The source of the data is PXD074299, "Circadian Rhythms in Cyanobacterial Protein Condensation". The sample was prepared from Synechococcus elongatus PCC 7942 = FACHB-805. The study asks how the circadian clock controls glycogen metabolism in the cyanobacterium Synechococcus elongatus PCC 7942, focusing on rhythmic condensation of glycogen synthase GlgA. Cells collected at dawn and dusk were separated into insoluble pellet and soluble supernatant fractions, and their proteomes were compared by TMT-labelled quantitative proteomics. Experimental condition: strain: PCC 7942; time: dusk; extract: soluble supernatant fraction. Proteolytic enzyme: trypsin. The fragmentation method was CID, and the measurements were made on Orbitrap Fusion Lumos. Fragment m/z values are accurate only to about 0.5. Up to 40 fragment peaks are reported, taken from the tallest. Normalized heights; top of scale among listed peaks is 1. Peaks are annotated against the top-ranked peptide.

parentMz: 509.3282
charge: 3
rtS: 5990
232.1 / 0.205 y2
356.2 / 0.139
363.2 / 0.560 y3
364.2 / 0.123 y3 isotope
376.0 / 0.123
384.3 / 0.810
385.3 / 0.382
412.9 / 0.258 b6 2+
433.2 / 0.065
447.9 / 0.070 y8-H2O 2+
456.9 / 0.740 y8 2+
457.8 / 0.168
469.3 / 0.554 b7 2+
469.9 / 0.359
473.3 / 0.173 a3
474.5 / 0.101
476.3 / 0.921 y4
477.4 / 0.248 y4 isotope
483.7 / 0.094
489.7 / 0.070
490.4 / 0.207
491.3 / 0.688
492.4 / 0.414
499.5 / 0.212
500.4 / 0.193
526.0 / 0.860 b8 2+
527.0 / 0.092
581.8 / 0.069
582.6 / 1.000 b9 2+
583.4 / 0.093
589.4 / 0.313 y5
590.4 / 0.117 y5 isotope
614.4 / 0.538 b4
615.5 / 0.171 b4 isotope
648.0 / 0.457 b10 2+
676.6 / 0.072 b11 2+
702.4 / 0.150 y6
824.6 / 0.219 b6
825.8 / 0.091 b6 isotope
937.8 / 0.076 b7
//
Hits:
- [+229.1629]-GLTIPILLLMGR | 0.99
Modified residues: a TMT 6/10/11-plex tag on the N-terminus; Formula: C68[13C]4H129N16[15N]O16S; Calculated monoisotopic mass: 1524.9628 Da; Share of listed intensity explained: 65%; Cleavages seen: 7 of 11; Precursor neutral mass: 1524.963 Da